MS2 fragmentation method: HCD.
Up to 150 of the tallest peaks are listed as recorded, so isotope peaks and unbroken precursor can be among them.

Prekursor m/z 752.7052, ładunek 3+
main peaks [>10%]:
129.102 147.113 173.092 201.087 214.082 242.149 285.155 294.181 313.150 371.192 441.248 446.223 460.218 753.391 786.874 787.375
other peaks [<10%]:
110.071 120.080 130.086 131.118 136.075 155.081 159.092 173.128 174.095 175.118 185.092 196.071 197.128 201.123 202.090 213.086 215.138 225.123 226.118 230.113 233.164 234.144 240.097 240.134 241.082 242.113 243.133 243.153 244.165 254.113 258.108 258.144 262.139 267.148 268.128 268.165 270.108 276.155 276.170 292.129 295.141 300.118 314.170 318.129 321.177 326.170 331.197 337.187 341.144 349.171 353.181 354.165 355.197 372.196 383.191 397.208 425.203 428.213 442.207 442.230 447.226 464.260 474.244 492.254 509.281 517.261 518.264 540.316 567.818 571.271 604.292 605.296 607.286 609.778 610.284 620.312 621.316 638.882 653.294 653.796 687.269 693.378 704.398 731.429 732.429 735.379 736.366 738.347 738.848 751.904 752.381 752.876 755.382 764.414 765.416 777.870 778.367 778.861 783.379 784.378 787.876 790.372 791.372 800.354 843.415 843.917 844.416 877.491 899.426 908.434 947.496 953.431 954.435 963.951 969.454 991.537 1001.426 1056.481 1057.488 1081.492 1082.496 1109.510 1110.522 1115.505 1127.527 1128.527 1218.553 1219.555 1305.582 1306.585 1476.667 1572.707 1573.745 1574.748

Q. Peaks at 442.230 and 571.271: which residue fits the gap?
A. Here the gap is 129.041, a match for glutamate (E) with its residue mass of 129.043.

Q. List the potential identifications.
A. AELQELPGLSHQYWSAPSDK
Probability correct: 99%
Lower-ranked matches: none found

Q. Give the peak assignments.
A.
110.071  imm. H
129.102  y1-H2O
130.086  y1-NH3
136.075  imm. Y
147.113  y1
159.092  imm. W
173.092  a2
174.095  a2 13C
201.087  b2
202.090  b2 13C
240.134  internal GLS-H2O
258.144  internal GLS
262.139  y2
268.165  internal LPG
300.118  internal PSD
314.170  b3
349.171  y3
353.181  internal ELQ-H2O
355.197  internal PGLS
371.192  internal ELQ
372.196  internal ELQ 13C
397.208  internal ELPG
425.203  b4-NH3
428.213  y4-H2O
442.207  internal WSAP
442.230  b4
446.223  y4
447.226  y4 13C
492.254  internal PGLSH
517.261  y5
518.264  y5 13C
571.271  b5
604.292  y6
605.296  y6 13C
609.778  y10 2+
610.284  y10 2+ 13C
620.312  internal PGLSHQ
621.316  internal PGLSHQ 13C
653.294  y11 2+
653.796  y11 2+ 13C
738.347  y13 2+
777.870  y14-H2O 2+
778.367  y14-H2O 2+ 13C
786.874  y14 2+
787.375  y14 2+ 13C
787.876  y14 2+ 13C2
790.372  y7
791.372  y7 13C
843.415  y15 2+
843.917  y15 2+ 13C
844.416  y15 2+ 13C2
899.426  y16-NH3 2+
953.431  y8
954.435  y8 13C
1081.492  y9
1082.496  y9 13C
1218.553  y10
1219.555  y10 13C
1305.582  y11
1306.585  y11 13C

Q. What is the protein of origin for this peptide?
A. DNA repair nuclease/redox regulator APEX1 (APEX1, P27695), residues 106 to 125.

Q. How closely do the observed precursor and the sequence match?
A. The computed m/z is 752.7026; the error is therefore +3.5 ppm.